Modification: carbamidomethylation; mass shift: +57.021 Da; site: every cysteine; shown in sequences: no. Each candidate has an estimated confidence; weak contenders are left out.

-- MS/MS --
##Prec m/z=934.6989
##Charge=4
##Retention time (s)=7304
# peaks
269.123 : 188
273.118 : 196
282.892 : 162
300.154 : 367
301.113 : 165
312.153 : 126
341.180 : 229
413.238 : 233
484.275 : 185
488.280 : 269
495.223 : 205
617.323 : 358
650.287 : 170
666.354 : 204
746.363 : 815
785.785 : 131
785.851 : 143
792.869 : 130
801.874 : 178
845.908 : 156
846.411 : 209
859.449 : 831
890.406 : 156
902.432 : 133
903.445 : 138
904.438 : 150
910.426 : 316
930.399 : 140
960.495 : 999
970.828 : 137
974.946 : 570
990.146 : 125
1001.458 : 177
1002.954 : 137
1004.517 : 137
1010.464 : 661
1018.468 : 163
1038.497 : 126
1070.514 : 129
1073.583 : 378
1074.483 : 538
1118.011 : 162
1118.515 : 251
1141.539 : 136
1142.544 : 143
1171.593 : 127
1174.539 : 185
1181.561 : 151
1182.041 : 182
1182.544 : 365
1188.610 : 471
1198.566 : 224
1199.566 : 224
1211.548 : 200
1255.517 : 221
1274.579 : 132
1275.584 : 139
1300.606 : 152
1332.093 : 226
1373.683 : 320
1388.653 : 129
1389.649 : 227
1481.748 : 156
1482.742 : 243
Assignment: AVELAKQEFEERMEEEAQSQGQDLTLEENQVK [0.99]
Mods: none
Molecular formula: C156H251N43O61S
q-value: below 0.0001
From protein: Structural maintenance of chromosomes protein (SMC1A, A0A671XB76)
Location: 342-373
Organism: Sparus aurata
Matched peaks: 960.495 [y8], 859.449 [y7], 746.363 [y6], 1010.464 [b17(2+)], 974.946 [b16(2+)], 1188.610 [y10], 1073.583 [y9], 300.154 [b3], 1182.544 [b20(2+) 13C], 617.323 [y5], 1373.683 [y12], 910.426 [b15(2+)], 488.280 [y4], 1118.515 [b19(2+) 13C], 413.238 [b4], 1332.093 [b23(2+)], 846.411 [b14(2+) 13C], 273.118 [internal-SQG], 484.275 [b5], 1182.041 [b20(2+)], 1001.458 [b17-H2O(2+)], 301.113 [internal-GQD], 1118.011 [b19(2+)], 845.908 [b14(2+)], 1274.579 [b22(2+)]

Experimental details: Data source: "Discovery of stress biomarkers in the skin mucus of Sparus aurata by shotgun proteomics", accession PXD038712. Derived from Sparus aurata. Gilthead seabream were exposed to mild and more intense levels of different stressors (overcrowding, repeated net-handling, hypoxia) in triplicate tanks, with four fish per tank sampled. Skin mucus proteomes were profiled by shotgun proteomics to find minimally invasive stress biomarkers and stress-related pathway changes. Sample details: material: skin mucus; treatment: hypoxia. Proteolysis was carried out with trypsin. Analysis was carried out on Q Exactive.